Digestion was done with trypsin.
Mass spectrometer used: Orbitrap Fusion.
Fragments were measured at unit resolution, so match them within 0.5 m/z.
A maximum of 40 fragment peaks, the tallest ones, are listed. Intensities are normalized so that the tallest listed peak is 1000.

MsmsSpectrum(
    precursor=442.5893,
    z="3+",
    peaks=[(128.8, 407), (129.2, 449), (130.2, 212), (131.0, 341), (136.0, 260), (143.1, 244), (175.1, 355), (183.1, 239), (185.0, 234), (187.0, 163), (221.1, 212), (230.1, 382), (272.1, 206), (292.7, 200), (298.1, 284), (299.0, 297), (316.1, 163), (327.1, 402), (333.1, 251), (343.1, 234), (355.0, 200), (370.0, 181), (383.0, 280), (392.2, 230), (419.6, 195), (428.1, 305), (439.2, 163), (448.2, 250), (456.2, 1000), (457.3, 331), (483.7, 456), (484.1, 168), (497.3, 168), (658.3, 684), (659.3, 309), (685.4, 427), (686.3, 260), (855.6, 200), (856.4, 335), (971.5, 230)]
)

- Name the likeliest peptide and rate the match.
  IQLGAGKPLDTGR (99%)

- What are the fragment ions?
  y1 = 175.1; y3-17 = 316.1; a3 = 327.1; y3 = 333.1; b8^2 = 383.0; y4 = 448.2; b10^2 = 497.3; y6 = 658.3; y6 M+1 = 659.3; y10 = 971.5

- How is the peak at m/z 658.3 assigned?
  At m/z 658.3: y6, corresponding to the last 6 residues (PLDTGR), charge 1+.

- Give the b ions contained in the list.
  b8 and b10.

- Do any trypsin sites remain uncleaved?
  No missed sites.